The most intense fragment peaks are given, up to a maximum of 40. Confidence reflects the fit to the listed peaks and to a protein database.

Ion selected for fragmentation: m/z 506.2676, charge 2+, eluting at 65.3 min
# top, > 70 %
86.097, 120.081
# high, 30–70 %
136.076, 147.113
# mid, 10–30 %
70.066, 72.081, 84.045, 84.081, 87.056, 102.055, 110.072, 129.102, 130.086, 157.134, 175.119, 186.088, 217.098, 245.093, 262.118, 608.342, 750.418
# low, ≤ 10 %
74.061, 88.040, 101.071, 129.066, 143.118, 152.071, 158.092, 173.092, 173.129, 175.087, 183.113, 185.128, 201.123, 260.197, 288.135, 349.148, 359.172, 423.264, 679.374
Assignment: FNAAGQYLK
Confidence in the match: near certain
Molecular formula: C47H70N12O13
Monoisotopic mass: 1010.5185 Da
Mass error: +2.1 ppm
Bonds covered: 6 of 8
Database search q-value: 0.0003
Source protein: Vacuolar protein sorting-associated protein 13 (vps-13a, Q94010)
Residues: 309-317
Organism: Caenorhabditis elegans
Neutral mass: 1010.521 Da
Annotated peaks: 120.081 = imm. F | 86.097 = imm. L/I | 136.076 = imm. Y | 147.113 = y1 | 129.102 = y1-H2O | 84.081 = imm. K-NH3 | 262.118 = b2 | 130.086 = y1-NH3 | 186.088 = internal NA | 608.342 = y5 | 245.093 = b2-NH3 | 84.045 = imm. Q-NH3 | 750.418 = y7 | 87.056 = imm. N | 349.148 = internal GQY | 260.197 = y2 | 101.071 = imm. Q | 423.264 = y3 | 129.066 = internal AG | 679.374 = y6 | 158.092 = internal NA-CO

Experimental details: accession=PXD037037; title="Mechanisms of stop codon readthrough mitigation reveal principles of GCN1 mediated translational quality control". The study's record names Caenorhabditis elegans and Homo sapiens. enzyme=trypsin. Data were collected with HCD fragmentation on Q Exactive HF.